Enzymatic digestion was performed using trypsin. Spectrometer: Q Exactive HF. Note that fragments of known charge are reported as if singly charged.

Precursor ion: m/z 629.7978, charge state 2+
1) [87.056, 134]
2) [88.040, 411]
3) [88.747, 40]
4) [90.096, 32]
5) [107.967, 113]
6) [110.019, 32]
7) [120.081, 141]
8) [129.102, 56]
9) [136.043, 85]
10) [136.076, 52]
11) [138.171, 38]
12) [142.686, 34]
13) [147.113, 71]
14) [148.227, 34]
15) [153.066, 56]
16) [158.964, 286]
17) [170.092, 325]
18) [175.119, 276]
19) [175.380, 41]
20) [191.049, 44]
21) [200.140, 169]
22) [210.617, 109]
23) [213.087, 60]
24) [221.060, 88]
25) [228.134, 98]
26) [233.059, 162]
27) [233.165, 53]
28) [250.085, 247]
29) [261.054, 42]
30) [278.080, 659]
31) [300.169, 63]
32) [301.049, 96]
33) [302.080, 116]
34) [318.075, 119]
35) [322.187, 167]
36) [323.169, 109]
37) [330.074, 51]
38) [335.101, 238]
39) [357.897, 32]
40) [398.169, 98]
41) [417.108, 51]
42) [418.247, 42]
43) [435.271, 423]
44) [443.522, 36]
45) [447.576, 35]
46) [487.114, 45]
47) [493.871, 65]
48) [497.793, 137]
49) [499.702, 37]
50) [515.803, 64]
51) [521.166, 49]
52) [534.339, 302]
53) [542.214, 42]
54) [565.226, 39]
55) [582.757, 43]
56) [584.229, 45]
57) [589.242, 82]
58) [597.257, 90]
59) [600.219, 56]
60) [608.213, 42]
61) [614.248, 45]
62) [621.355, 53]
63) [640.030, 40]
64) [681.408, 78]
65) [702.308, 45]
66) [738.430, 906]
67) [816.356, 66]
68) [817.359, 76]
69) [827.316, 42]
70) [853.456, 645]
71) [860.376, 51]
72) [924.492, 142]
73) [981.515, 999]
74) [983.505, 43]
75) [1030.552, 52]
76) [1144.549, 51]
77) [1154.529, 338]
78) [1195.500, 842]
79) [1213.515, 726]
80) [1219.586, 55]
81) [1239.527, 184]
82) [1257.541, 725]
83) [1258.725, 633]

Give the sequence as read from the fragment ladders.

For the precursor at m/z 629.7978 in charge state 2+, the neutral mass is 1257.581 Da.

Beginning at water plus a proton (19.018), read the y ions from the C-terminus:
y1 175.119: +156.101 = R
y2 322.187: +147.068 = F
y3 435.271: +113.084 = L/I
y4 534.339: +99.068 = V
y5 681.408: +147.069 = F
y6 738.430: +57.022 = G
y7 853.456: +115.026 = D
y8 924.492: +71.036 = A
y9 981.515: +57.023 = G
y10 1144.549: +163.034 = M(+31.99)
Interval from the last y ion to the full peptide (MH+): 114.04 = N

From a start of one proton (1.007), the b ions read from the N-terminal end:
b 278.080: +277.073 = residues left unassigned
b 335.101: +57.021 = G
b 521.166: +186.065 = a gap that could be W, or A + D, or E + G

Match: NM(diox)GADGFVLFR, calculated mass 1257.581 Da. The mass differences alone cannot distinguish L from I.

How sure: 90%
Ions assigned:
175.12 → y1 +R
322.19 → y2 +F
435.27 → y3 +L
534.34 → y4 +V
681.41 → y5 +F
738.43 → y6 +G
853.46 → y7 +D
924.49 → y8 +A
981.52 → y9 +G
1144.55 → y10 +M(diox)
278.08 → b2 +NM(diox)
335.10 → b3 +G
521.17 → b5 +AD
418.25 → y3-NH3
261.05 → b2-NH3
318.08 → b3-NH3
87.06 → a1
250.09 → a2
221.06 → internal M(diox)G
88.04 → imm(D)
120.08 → imm(F)